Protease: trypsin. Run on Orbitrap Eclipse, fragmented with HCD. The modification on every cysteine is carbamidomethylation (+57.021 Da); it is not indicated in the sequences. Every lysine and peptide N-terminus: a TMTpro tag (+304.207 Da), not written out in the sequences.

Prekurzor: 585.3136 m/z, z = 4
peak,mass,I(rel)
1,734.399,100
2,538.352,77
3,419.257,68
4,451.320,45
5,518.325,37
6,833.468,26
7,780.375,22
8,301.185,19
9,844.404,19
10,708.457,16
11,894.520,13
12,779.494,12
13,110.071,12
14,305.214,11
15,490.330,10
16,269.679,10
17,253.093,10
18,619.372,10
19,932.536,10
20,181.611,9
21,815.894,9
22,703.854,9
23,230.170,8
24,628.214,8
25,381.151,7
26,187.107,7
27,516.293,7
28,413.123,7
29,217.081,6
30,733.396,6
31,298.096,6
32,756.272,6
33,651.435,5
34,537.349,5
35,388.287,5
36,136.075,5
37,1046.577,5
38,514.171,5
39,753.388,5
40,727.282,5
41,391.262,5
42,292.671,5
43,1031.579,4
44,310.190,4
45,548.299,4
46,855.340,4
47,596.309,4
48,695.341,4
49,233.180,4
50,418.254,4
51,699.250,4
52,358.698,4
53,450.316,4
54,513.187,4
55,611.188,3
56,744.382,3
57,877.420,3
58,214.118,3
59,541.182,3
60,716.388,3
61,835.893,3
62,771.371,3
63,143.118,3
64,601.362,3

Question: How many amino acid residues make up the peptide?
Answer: Peptide length = 16 residues.

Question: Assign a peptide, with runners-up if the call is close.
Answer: NVTDVVNTCHDAGISK
Confidence: 0.99
Other contenders: -

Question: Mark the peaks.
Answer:
  451.32 y1
  538.35 y2
  269.68 y2++
  651.44 y3
  708.46 y4
  779.49 y5
  894.52 y6
  1031.58 y7
  516.29 y7++
  596.31 y8++
  703.85 y10++
  753.39 y11++
  419.26 b1
  518.33 b2
  619.37 b3
  734.40 b4
  833.47 b5
  932.54 b6
  1046.58 b7
  780.38 b11++
  815.89 b12++
  844.40 b13++
  695.34 y10-NH3++
  744.38 y11-H2O++
  601.36 b3-H2O
  716.39 b4-H2O
  771.37 b11-H2O++
  835.89 b13-NH3++
  391.26 a1
  490.33 a2
  214.12 VN internal
  217.08 TD internal
  253.09 HD internal
  298.10 CH internal
  381.15 HDAG internal
  413.12 CHD internal
  513.19 NTCH internal
  514.17 TCHD internal
  110.07 H immonium
  305.21 whole tag

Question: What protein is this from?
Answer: RNA-splicing ligase RtcB homolog (RTCB, Q9Y3I0), residues 477 to 492.